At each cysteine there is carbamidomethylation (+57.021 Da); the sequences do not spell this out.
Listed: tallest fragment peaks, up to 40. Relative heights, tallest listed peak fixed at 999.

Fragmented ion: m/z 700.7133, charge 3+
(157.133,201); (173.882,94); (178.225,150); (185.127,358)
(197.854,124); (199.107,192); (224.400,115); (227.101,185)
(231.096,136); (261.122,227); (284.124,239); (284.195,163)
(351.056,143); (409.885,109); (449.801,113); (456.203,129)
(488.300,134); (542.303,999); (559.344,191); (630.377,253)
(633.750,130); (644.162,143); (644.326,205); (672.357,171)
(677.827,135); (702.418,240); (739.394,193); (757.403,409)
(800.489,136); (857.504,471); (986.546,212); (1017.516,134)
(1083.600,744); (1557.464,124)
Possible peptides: {"ALVTGSDLPYPEGVAAAEVLK": "99%"}
PTMs: none; Formula: C95H154N22O31; Monoisotopic mass: 2099.1150 Da; Bonds covered: 11 of 20; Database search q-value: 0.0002; Protein: Oligopeptide transporter OPT (MSMEI_1273, I7G591); Location: 130-150; Organism: Mycolicibacterium smegmatis
Matched peaks:
(157.133,201) [a2]; (173.882,94) [unassigned]; (178.225,150) [unassigned]; (185.127,358) [b2]
(197.854,124) [unassigned]; (199.107,192) [int(PE-CO)]; (224.400,115) [unassigned]; (227.101,185) [int(PE)]
(231.096,136) [unassigned]; (261.122,227) [int(PY)]; (284.124,239) [int(PEG)]; (284.195,163) [b3]
(351.056,143) [unassigned]; (409.885,109) [unassigned]; (449.801,113) [unassigned]; (456.203,129) [unassigned]
(488.300,134) [y4]; (542.303,999) [y11++]; (559.344,191) [y5]; (630.377,253) [y6]
(633.750,130) [unassigned]; (644.162,143) [unassigned]; (644.326,205) [b7]; (672.357,171) [y13++]
(677.827,135) [unassigned]; (702.418,240) [unassigned]; (739.394,193) [b8-H2O]; (757.403,409) [b8]
(800.489,136) [y8]; (857.504,471) [y9]; (986.546,212) [y10]; (1017.516,134) [b10]
(1083.600,744) [y11]; (1557.464,124) [unassigned]

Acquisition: This sample is of Mycolicibacterium smegmatis origin. Sample details: material: cells; genotype: CarD-FLAG; treatment: anhydrotetracycline induction; dose: 1 ng/mL anhydrotetracycline; time: stationary phase (24 h); medium: Middlebrook 7H9 with 0.2% glycerol and 0.05% Tween 80; extract: anti-FLAG immunoprecipitation eluate. Digestion enzyme: trypsin. Fragment spectra were generated by HCD and measured on Orbitrap Fusion Lumos.